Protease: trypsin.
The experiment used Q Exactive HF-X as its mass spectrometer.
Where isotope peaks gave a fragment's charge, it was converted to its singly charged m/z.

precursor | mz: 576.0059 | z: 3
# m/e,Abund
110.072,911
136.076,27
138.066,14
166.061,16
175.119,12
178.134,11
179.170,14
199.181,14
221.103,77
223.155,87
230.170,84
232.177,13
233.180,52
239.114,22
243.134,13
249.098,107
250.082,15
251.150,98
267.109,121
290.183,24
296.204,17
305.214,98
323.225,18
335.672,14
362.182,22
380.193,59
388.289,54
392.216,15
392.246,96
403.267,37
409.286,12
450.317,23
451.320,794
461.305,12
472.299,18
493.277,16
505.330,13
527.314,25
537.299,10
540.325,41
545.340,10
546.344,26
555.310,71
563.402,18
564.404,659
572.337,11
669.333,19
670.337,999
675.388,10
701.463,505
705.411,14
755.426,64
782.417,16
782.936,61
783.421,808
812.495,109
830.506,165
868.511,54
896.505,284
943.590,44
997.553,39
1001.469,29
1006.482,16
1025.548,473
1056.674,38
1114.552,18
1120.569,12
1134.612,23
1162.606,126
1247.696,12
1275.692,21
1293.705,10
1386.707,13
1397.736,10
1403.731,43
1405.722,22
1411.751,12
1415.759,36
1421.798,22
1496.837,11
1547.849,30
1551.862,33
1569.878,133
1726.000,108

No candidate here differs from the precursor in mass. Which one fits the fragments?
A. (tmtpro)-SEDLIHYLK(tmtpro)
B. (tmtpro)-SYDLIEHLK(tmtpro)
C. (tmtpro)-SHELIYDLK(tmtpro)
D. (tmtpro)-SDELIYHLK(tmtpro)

Answer: B

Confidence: 0.99
Interpreted peaks: 451.32 y1; 564.40 y2; 701.46 y3; 830.51 y4; 943.59 y5; 472.30 y5++; 1056.67 y6; 392.25 b1; 555.31 b2; 670.34 b3; 783.42 b4; 896.51 b5; 1025.55 b6; 1162.61 b7; 1275.69 b8; 812.50 y4-H2O; 537.30 b2-H2O; 527.31 a2; 755.43 a4; 868.51 a5; 997.55 a6; 1134.61 a7; 1247.70 a8; 1726.00 p; 223.16 int. HL-CO; 239.11 int. EH-CO; 243.13 int. IE; 249.10 int. EH-H2O; 251.15 int. HL; 267.11 int. EH; 362.18 int. IEH-H2O; 380.19 int. IEH; 493.28 int. LIEH; 110.07 Imm-H; 136.08 Imm-Y; 305.21 tag ion